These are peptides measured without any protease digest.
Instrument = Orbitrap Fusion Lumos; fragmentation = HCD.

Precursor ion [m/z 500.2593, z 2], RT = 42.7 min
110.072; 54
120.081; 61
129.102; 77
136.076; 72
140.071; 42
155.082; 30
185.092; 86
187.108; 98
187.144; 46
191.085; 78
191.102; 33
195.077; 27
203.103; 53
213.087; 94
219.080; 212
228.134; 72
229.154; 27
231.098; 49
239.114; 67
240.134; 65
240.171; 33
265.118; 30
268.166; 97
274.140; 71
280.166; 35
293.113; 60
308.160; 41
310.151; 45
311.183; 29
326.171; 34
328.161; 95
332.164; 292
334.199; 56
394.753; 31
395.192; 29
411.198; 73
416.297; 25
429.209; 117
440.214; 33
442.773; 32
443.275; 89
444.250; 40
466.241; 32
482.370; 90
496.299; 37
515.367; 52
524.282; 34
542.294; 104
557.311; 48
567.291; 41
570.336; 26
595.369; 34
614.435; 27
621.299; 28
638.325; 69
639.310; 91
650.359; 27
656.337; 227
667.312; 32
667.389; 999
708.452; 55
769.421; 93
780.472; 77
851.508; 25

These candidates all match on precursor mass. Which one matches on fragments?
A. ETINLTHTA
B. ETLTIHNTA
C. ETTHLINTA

Choice A, ETINLTHTA. Matches among the b and y ions: 7 for A, 4 for B and 3 for C.

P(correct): 0.99
Marked peaks: y2+ = 191.102; y3+ = 328.161; y4+ = 429.209; y5+ = 542.294; y6+ = 656.337; y7+ = 769.421; b2+ = 231.098; y3-H2O+ = 310.151; y4-H2O+ = 411.198; y5-H2O+ = 524.282; y6-H2O+ = 638.325; y6-NH3+ = 639.310; b2-H2O+ = 213.087; b3-H2O+ = 326.171; b4-H2O+ = 440.214; a2+ = 203.103; internal NLTH = 466.241; imm(H) = 110.072